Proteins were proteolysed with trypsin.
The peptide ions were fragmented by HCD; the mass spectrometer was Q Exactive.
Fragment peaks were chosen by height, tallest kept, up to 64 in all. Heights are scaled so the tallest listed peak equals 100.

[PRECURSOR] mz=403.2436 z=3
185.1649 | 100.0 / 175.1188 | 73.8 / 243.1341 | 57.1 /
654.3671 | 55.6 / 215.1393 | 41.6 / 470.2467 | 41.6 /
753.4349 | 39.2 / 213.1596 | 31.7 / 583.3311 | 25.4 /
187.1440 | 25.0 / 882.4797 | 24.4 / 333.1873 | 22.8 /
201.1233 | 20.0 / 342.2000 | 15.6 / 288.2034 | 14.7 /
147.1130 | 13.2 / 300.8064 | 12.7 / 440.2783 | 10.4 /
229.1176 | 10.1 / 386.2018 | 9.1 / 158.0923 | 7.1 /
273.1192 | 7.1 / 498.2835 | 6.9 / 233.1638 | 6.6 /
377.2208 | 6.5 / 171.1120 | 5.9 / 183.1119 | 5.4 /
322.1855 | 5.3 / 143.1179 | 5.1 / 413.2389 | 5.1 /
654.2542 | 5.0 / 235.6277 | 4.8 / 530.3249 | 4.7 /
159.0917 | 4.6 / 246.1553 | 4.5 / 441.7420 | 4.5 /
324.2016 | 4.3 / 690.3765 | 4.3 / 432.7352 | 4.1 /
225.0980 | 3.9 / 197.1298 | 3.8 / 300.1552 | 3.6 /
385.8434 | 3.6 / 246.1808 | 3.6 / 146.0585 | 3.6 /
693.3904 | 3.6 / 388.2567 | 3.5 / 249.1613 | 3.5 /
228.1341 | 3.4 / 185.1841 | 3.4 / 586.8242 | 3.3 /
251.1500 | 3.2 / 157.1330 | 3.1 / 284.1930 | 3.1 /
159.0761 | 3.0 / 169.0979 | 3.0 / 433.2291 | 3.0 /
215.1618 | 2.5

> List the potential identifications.
IVLEVALHSAR [almost certain]

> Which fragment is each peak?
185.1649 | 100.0 a2 / 175.1188 | 73.8 y1 / 243.1341 | 57.1 int LE /
654.3671 | 55.6 y6 / 215.1393 | 41.6 int LE-28 / 470.2467 | 41.6 y4 /
753.4349 | 39.2 y7 / 213.1596 | 31.7 b2 / 583.3311 | 25.4 y5 /
187.1440 | 25.0 none / 882.4797 | 24.4 y8 / 333.1873 | 22.8 y3 /
201.1233 | 20.0 int EV-28 / 342.2000 | 15.6 int VLE / 288.2034 | 14.7 none /
147.1130 | 13.2 none / 300.8064 | 12.7 none / 440.2783 | 10.4 none /
229.1176 | 10.1 int EV / 386.2018 | 9.1 none / 158.0923 | 7.1 y1-17 /
273.1192 | 7.1 none / 498.2835 | 6.9 y9^2 / 233.1638 | 6.6 none /
377.2208 | 6.5 y7^2 / 171.1120 | 5.9 int VA / 183.1119 | 5.4 none /
322.1855 | 5.3 int ALH / 143.1179 | 5.1 int VA-28 / 413.2389 | 5.1 int LEVA /
654.2542 | 5.0 none / 235.6277 | 4.8 y4^2 / 530.3249 | 4.7 none /
159.0917 | 4.6 none / 246.1553 | 4.5 y2 / 441.7420 | 4.5 y8^2 /
324.2016 | 4.3 none / 690.3765 | 4.3 none / 432.7352 | 4.1 y8-18^2 /
225.0980 | 3.9 int HS / 197.1298 | 3.8 none / 300.1552 | 3.6 int EVA /
385.8434 | 3.6 none / 246.1808 | 3.6 none / 146.0585 | 3.6 none /
693.3904 | 3.6 none / 388.2567 | 3.5 none / 249.1613 | 3.5 none /
228.1341 | 3.4 none / 185.1841 | 3.4 none / 586.8242 | 3.3 none /
251.1500 | 3.2 int LH / 157.1330 | 3.1 none / 284.1930 | 3.1 none /
159.0761 | 3.0 int SA / 169.0979 | 3.0 none / 433.2291 | 3.0 y8-17^2 /
215.1618 | 2.5 none

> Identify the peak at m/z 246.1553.
That's y2 at m/z 246.1553, in other words the last 2 residues (AR), charge 1+.